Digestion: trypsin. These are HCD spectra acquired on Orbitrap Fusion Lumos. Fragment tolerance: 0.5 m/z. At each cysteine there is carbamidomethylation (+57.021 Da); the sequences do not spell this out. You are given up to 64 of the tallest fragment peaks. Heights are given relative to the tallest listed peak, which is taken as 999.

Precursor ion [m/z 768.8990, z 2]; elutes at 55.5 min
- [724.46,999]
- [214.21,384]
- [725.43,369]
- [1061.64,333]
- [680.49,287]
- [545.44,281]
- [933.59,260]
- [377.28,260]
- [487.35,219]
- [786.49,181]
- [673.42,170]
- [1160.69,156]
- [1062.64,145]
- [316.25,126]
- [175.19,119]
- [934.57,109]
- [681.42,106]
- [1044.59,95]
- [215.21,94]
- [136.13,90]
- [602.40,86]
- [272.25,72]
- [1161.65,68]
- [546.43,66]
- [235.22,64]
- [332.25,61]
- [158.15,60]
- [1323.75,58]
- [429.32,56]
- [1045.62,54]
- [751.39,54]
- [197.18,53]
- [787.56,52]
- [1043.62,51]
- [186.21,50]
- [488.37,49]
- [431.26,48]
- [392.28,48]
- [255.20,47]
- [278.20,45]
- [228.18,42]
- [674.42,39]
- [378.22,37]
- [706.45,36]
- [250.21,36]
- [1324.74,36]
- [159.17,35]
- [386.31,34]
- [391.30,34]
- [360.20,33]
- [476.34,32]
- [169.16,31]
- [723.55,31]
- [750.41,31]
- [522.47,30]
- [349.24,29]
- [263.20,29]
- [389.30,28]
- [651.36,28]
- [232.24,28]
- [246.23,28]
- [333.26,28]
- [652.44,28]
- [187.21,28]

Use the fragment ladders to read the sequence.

Charge 2+ and m/z 768.8990 put the neutral mass of the precursor at 1535.783 Da.

Take water plus a proton (19.018) as the start and read the y series from the C-terminus:
y1 175.19: +156.17 = R
y2 272.25: +97.06 = P
y3 386.31: +114.06 = N
y4 487.35: +101.04 = T
y5 602.40: +115.05 = D
y6 673.42: +71.02 = A
y7 786.49: +113.07 = L/I
y8 933.59: +147.10 = F
y9 1061.64: +128.05 = K/Q
y10 1160.69: +99.05 = V
y11 1323.75: +163.06 = Y
MH+ exceeds the last y ion by 213.04, corresponding to perhaps G + R, or N + V (order unknown)

b series | from N-terminus | start H+ (1.007):
b2 214.21: +213.20 = perhaps G + R, or N + V (order unknown)
b3 377.28: +163.07 = Y
b4 476.34: +99.06 = V
b6 751.39: +275.05 = perhaps C(+57.02) + D, or F + K/Q, or K/Q + M(+15.99) (order unknown)

Together the steps give (213.20 Da)YV(K/Q)FLADTNPR, with each open stretch written as its mass. Each L may be isoleucine.

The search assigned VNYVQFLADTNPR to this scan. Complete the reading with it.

VN weighs 213.111, for the gap of 213.20.
Peptide mass: 1535.773 Da (calculated).

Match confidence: 0.99
Matched peaks: 175.19 (y1), 272.25 (y2), 386.31 (y3), 487.35 (y4), 602.40 (y5), 673.42 (y6), 786.49 (y7), 933.59 (y8), 1061.64 (y9), 1160.69 (y10), 1323.75 (y11), 214.21 (b2), 377.28 (b3), 476.34 (b4), 751.39 (b6), 158.15 (y1-NH3), 255.20 (y2-NH3), 1043.62 (y9-H2O), 1044.59 (y9-NH3), 197.18 (b2-NH3), 360.20 (b3-NH3), 186.21 (a2), 349.24 (a3), 723.55 (a6), 136.13 (Y immonium), 378.22 (b3+i), 488.37 (y4+i), 674.42 (y6+i), 787.56 (y7+i), 934.57 (y8+i), 1045.62 (y9-NH3+i), 1062.64 (y9+i), 1161.65 (y10+i), 1324.74 (y11+i)